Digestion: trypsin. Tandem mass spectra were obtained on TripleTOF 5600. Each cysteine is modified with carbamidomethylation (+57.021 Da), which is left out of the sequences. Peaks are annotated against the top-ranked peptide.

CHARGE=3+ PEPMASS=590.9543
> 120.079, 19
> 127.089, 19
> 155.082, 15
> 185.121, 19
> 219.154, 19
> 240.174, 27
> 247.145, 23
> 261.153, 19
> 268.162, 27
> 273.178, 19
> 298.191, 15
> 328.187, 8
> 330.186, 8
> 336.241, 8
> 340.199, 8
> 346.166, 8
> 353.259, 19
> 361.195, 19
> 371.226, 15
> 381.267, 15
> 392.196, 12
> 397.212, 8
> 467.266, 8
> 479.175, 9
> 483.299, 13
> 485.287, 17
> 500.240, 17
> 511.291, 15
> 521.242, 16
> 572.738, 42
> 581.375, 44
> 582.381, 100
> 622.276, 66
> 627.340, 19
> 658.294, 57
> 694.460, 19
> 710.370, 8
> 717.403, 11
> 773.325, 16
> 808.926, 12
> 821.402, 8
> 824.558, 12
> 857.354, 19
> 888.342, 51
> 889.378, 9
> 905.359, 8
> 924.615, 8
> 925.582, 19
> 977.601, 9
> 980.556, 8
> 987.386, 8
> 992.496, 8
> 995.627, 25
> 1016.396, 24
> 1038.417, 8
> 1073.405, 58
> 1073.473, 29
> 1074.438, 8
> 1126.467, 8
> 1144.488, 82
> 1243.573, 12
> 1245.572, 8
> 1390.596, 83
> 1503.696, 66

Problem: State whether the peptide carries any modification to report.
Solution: No reportable modification.

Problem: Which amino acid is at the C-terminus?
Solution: Arginine, i.e. R.

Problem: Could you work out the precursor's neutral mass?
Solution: It comes to 1769.841 Da, via (m/z − 1.00728) × 3.

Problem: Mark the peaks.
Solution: 361.195 = y2 +WR, 658.294 = y4 +HC, 773.325 = y5 +D, 888.342 = y6 +D, 1016.396 = y7 +Q, 1073.405 = y8 +G, 572.738 = y9²⁺ +A, 622.276 = y10²⁺ +V, 1390.596 = y11 +F, 1503.696 = y12 +L, 155.082 = b2 +GP, 268.162 = b3 +I, 1126.467 = y9-H2O, 240.174 = a3, 247.145 = int FV, 120.079 = imm F

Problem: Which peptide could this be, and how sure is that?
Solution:
#1 GPILFVAGQDDHCWR, 99%

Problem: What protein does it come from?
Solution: Peroxisomal succinyl-coenzyme A thioesterase (Acot4, Q8BWN8), residues 316 to 330.

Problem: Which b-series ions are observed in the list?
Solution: b2 and b3.

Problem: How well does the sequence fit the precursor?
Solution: Calculated m/z 590.9509 implies an error of +5.8 ppm.

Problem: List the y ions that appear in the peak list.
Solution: y2, y4, y5, y6, y7, y8, y9, y10, y11 and y12.